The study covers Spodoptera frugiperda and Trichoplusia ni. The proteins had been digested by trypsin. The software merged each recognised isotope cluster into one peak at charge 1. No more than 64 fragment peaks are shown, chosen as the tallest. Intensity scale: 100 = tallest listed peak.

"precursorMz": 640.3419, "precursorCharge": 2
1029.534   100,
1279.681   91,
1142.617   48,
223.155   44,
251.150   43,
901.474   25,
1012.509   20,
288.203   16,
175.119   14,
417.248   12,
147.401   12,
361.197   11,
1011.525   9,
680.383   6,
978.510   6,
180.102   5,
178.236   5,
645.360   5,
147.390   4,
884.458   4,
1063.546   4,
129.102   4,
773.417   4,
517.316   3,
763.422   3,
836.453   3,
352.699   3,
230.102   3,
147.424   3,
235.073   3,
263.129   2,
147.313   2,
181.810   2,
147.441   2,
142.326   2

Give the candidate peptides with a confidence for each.
HLQQQLDELR
Reliability: 99%

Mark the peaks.
1029.53 y8; 1279.68 precursor; 1142.62 y9; 223.16 a2; 251.15 b2; 901.47 y7; 1012.51 y8-NH3; 288.20 y2; 175.12 y1; 417.25 y3; 361.20 b3-H2O; 1011.53 y8-H2O; 645.36 y5; 773.42 y6

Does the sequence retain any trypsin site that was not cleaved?
No missed sites.

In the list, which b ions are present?
b2.